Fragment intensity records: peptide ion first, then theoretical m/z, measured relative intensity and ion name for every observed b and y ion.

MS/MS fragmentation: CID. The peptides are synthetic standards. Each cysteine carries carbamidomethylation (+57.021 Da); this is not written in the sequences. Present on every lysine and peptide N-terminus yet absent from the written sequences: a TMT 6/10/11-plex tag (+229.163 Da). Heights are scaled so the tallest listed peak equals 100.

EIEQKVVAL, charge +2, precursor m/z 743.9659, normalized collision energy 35
359.2128 / 7 (b1)
472.2969 / 4 (b2)
543.8316 / 28 (b5++)
593.3658 / 65 (b6++)
601.3395 / 9 (b3)
642.9000 / 100 (b7++)
678.4186 / 58 (b8++)
729.3980 / 3 (b4)
758.5338 / 3 (y5)
886.5923 / 7 (y6)
1015.6349 / 8 (y7)
1128.7190 / 8 (y8)

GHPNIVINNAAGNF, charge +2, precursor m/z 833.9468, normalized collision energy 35
287.1917 / 1 (b1)
408.1878 / 2 (y4)
424.2506 / 26 (b2)
479.2249 / 5 (y5)
480.7950 / 8 (b7++)
521.3033 / 1 (b3)
537.8165 / 10 (b8++)
593.2678 / 5 (y6)
594.8380 / 86 (b9++)
630.3565 / 70 (b10++)
635.3463 / 9 (b4)
665.8751 / 42 (b11++)
690.8546 / 11 (y13++)
694.3858 / 25 (b12++)
707.3107 / 12 (y7)
748.4304 / 28 (b5)
751.4073 / 100 (b13++)
847.4988 / 30 (b6)
919.4632 / 8 (y9)
960.5828 / 44 (b7)
1032.5472 / 2 (y10)
1074.6257 / 15 (b8)
1146.5902 / 2 (y11)
1188.6687 / 12 (b9)
1243.6429 / 7 (y12)
1259.7058 / 8 (b10)
1330.7429 / 3 (b11)
1387.7644 / 1 (b12)

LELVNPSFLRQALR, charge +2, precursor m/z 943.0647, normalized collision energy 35
288.2030 / 2 (y2)
343.2543 / 20 (b1)
359.2401 / 5 (y3)
452.2798 / 2 (y7++)
472.2969 / 64 (b2)
487.2987 / 11 (y4)
544.3222 / 4 (y9++)
585.3809 / 56 (b3)
601.3436 / 7 (y10++)
643.3998 / 7 (y5)
650.8779 / 5 (y11++)
684.4493 / 69 (b4)
699.9189 / 18 (b10++)
707.4199 / 76 (y12++)
756.4839 / 11 (y6)
763.9482 / 9 (b11++)
771.9412 / 11 (y13++)
798.4922 / 100 (b5)
799.4668 / 55 (b12++)
856.0089 / 62 (b13++)
895.5450 / 11 (b6)
903.5523 / 45 (y7)
982.5771 / 7 (b7)
990.5844 / 4 (y8)
1087.6371 / 27 (y9)
1129.6455 / 11 (b8)
1201.6801 / 15 (y10)
1242.7295 / 11 (b9)
1300.7484 / 11 (y11)
1398.8307 / 9 (b10)
1413.8325 / 18 (y12)
1526.8893 / 13 (b11)
1542.8751 / 5 (y13)
1597.9264 / 5 (b12)
1711.0104 / 31 (b13)

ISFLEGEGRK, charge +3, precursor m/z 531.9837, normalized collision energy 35
188.6415 / 3 (y1++)
295.2028 / 73 (y3++)
343.2543 / 10 (b1)
359.7241 / 2 (y4++)
376.2757 / 25 (y1)
388.2348 / 100 (y5++)
430.2863 / 6 (b2)
452.7561 / 3 (y6++)
509.2982 / 3 (y7++)
577.3547 / 21 (b3)
582.8323 / 7 (y8++)
589.3983 / 2 (y3)
609.8376 / 8 (b9++)
626.3484 / 34 (y9++)
690.4388 / 21 (b4)
775.4623 / 3 (y5)
819.4814 / 52 (b5)
876.5028 / 8 (b6)
904.5049 / 2 (y6)
1005.5454 / 23 (b7)
1062.5669 / 1 (b8)

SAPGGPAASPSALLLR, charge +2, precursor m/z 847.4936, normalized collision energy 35
288.2030 / 2 (y2)
317.2022 / 20 (b1)
388.2393 / 39 (b2)
401.2871 / 2 (y3)
464.2847 / 1 (y9++)
514.3712 / 2 (y4)
542.3136 / 6 (b4)
585.4083 / 2 (y5)
599.3350 / 13 (b5)
653.8775 / 5 (y14++)
672.4403 / 2 (y6)
689.3961 / 13 (y15++)
696.3878 / 1 (b6)
767.4249 / 14 (b7)
769.4930 / 16 (y7)
838.4620 / 40 (b8)
856.5251 / 17 (y8)
925.4941 / 20 (b9)
927.5622 / 11 (y9)
998.5993 / 3 (y10)
1095.6521 / 18 (y11)
1109.5789 / 2 (b11)
1152.6736 / 7 (y12)
1180.6160 / 4 (b12)
1209.6949 / 9 (y13)
1293.7001 / 5 (b13)
1306.7478 / 100 (y14)
1377.7849 / 14 (y15)
1406.7841 / 4 (b14)
1519.8682 / 8 (b15)